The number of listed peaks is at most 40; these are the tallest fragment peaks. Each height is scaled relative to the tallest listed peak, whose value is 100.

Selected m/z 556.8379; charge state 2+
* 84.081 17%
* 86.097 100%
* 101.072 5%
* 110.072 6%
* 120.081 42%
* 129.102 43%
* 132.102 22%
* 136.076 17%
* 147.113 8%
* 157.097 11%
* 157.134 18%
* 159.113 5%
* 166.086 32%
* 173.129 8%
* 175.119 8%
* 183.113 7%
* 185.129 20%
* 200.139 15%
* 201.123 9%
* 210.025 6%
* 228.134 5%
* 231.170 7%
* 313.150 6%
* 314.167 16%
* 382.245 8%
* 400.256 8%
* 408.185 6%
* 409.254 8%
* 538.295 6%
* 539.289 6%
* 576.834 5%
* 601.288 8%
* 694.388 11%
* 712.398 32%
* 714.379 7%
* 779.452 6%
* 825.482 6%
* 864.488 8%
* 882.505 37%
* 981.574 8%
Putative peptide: KGLTPSQIGVL
Posterior probability: 0.99
Modifications: none
Calculated monoisotopic mass: 1111.6601 Da
Intensity explained: 55%
Backbone bonds with an ion: 5 of 10
Source protein: Small ribosomal subunit protein uS15 (RPS13, P05756)
Position in protein: 43-53
Protein's organism: Saccharomyces cerevisiae
Peptide ends: one end was not made by the enzyme
Interpreted peaks: 84.081 = immonium K-NH3, 86.097 = immonium L/I, 101.072 = immonium Q, 129.102 = internal-GV-CO, 132.102 = y1, 157.097 = internal-GV, 231.170 = y2, 313.150 = internal-PSQ, 382.245 = b4-H2O, 400.256 = b4, 694.388 = b7-H2O, 712.398 = b7, 825.482 = b8, 864.488 = b9-H2O, 882.505 = b9, 981.574 = b10

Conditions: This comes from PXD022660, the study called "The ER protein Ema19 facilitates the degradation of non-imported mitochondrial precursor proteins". Species listed for the study: Chlamydomonas reinhardtii and Saccharomyces cerevisiae. Sample details: material: cell lysate; medium: full medium with 2% glucose; extract: GFP-Trap co-immunoprecipitation, on-bead tryptic digest. Cleaved with trypsin. Instrument | Q Exactive HF. The software merged each recognised isotope cluster into one peak at charge 1.